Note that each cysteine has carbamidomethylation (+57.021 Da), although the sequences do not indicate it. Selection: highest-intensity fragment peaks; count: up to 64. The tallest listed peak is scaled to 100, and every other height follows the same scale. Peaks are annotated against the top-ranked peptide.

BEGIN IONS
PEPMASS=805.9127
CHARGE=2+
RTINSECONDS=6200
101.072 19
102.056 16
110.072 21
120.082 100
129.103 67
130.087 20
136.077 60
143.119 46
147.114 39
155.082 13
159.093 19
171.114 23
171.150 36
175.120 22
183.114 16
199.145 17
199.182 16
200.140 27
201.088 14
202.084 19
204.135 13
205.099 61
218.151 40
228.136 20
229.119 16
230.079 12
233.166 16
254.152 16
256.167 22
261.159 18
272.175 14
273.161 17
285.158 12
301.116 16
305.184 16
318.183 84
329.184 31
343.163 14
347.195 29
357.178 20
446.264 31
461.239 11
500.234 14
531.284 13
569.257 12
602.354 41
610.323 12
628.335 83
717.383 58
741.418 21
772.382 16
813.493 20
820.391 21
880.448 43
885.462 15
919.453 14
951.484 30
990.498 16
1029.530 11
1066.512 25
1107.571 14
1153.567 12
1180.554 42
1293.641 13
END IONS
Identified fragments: {"y1 +K": 147.114, "y2 +A": 218.151, "y3 +E": 347.195, "y4 +V": 446.264, "y6 +GV": 602.354, "b2 +FG": 205.099, "b3 +L": 318.183, "y1-H2O": 129.103, "y1-NH3": 130.087, "y2-H2O": 200.140, "y3-H2O": 329.184, "int. GVV": 256.167, "int. NDA": 301.116, "int. LND": 343.163, "immonium E": 102.056, "immonium F": 120.082, "immonium Y": 136.077}
Best candidate: FGLLNDAYNGVVEAK isolated at M+1 (moderate)

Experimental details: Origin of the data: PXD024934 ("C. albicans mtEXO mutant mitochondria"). The sample was sourced from Candida albicans. Sample conditions: material: isolated mitochondria; extract: FASP trypsin digest. enzyme=trypsin. Acquired on LTQ Orbitrap Elite with HCD.